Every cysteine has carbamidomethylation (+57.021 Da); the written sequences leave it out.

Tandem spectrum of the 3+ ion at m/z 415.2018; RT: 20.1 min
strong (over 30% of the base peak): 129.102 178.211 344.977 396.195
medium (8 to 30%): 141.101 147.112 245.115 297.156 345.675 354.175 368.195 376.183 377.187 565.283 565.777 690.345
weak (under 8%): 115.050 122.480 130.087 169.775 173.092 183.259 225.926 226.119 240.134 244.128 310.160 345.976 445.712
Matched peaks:
129.102 → y1-H2O
130.087 → y1-NH3
147.112 → y1
244.128 → y2-H2O
245.115 → y2-NH3
310.160 → y5^2
345.675 → y6^2
354.175 → b2
376.183 → y3
445.712 → y8^2
690.345 → y6
Suggested sequence: [Gln->pyro-Glu]-QK[GG]AEADKNDK
Chance of being right: 0.98
Runners-up: nothing close
Share of listed intensity explained: 30%
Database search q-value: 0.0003
Neutral mass: 1242.584 Da

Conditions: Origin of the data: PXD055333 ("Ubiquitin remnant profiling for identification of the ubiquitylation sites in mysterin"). Organism: Homo sapiens. Conditions of this sample: strain: HEK293T; material: cells; genotype: mysterin wild type overexpression; extract: K-ε-GG ubiquitin remnant peptide enrichment. Proteins were digested with trypsin. Fragmentation: HCD; instrument: Orbitrap Fusion Lumos.